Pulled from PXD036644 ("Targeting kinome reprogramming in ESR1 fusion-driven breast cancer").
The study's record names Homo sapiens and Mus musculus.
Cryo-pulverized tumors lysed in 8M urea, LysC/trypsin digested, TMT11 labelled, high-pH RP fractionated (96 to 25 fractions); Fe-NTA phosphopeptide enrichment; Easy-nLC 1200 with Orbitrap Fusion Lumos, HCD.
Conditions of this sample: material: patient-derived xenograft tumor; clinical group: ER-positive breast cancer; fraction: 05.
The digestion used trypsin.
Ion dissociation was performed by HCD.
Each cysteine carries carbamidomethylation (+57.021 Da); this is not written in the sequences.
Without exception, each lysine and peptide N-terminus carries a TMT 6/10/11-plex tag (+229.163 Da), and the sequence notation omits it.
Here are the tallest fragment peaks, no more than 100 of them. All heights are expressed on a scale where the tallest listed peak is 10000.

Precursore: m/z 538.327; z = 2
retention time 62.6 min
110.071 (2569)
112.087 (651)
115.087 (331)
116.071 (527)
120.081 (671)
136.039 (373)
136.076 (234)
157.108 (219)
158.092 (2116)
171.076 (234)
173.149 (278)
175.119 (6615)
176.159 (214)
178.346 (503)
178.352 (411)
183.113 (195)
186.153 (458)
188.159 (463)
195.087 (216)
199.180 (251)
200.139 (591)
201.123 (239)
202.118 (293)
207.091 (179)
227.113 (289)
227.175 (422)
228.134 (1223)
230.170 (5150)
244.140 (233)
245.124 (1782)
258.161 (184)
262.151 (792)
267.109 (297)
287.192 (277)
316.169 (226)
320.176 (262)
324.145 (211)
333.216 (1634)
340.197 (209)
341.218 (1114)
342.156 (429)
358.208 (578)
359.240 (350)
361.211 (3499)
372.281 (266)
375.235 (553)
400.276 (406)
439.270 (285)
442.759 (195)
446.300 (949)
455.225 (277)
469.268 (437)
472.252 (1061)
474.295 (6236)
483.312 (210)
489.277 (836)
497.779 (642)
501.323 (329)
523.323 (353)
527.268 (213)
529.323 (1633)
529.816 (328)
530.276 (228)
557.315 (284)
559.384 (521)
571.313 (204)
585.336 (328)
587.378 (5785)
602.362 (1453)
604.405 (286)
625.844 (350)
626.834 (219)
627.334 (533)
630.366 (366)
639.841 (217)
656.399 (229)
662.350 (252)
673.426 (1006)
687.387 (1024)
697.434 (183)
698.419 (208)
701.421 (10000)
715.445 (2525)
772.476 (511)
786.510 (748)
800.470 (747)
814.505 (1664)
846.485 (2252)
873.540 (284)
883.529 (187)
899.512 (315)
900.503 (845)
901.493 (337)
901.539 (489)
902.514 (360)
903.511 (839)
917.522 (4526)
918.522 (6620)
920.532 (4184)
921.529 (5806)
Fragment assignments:
y1 175.119
y2 262.151
y3 375.235
y4 489.277
y5 602.362
y6 715.445
b1 361.211
b2 474.295
b3 587.378
b4 701.421
b5 814.505
b6 901.539
y1-H2O 157.108
y1-NH3 158.092
y2-H2O 244.140
y2-NH3 245.124
y3-NH3 358.208
y4-NH3 472.252
y5-NH3 585.336
y6-H2O 697.434
y6-NH3 698.419
b6-H2O 883.529
a1 333.216
a2 446.300
a3 559.384
a4 673.426
a5 786.510
a6 873.540
precursor-H2O 2+ 529.323
precursor-NH3 2+ 529.816
int(LS-H2O) 183.113
int(LL-CO) 199.180
int(LN-CO) 200.139
int(LS) 201.123
int(LL) 227.175
int(LN) 228.134
int(LLN) 341.218
immonium R-NH3 112.087
intact tag 230.170
Putative IDs: {"MLLNLSR": "secure, 99%"}
Monoisotopic mass: 1074.6422 Da
Share of listed intensity explained: 58%
Backbone bonds with an ion: 6 of 6
Specificity: one end was not made by the enzyme
Order taken from the database: none